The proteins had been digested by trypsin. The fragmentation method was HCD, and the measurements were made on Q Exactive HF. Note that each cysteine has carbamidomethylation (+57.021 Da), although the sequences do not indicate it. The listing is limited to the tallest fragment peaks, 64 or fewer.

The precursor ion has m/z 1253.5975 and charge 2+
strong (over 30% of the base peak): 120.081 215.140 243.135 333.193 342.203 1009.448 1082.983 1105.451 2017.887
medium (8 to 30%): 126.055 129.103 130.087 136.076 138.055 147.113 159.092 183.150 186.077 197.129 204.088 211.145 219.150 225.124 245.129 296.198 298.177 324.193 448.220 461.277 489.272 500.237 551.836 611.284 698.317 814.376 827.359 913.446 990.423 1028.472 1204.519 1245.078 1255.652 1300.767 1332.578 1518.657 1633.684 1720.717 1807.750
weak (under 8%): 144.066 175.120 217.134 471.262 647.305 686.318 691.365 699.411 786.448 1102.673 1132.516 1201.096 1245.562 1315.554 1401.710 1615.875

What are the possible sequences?
ELVFPLSSDWQVDYESYDWK
Certainty: 0.99

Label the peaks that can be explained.
ion	m/z
immonium F	120.081
y1-H2O	129.103
y1-NH3	130.087
immonium Y	136.076
y1	147.113
immonium W	159.092
int PL-CO	183.150
int PL	211.145
a2	215.140
int FP-CO	217.134
b2-H2O	225.124
b2	243.135
int FP	245.129
int PLS	298.177
b3-H2O	324.193
y2	333.193
b3	342.203
y3	448.220
a4	461.277
b4-H2O	471.262
b4	489.272
int PLSSD	500.237
y4	611.284
int PLSSDW	686.318
y5	698.317
b6	699.411
b7	786.448
y6	827.359
y7	990.423
y16^2	1009.448
y17^2	1082.983
y8	1105.451
y18^2	1132.516
y9	1204.519
precursor-NH3^2	1245.078
y10-NH3	1315.554
y10	1332.578
b12	1401.710
y11	1518.657
y12	1633.684
y13	1720.717
y14	1807.750
y16	2017.887

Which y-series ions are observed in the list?
y1, y2, y3, y4, y5, y6, y7, y8, y9, y10, y11, y12, y13, y14, y16, y17 and y18.

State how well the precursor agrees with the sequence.
Against the calculated m/z of 1253.5761, the error is +17.1 ppm.

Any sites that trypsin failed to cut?
The peptide contains none.

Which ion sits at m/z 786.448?
The ion observed at m/z 786.448 is b7. It represents the first 7 residues (ELVFPLS), charge 1+.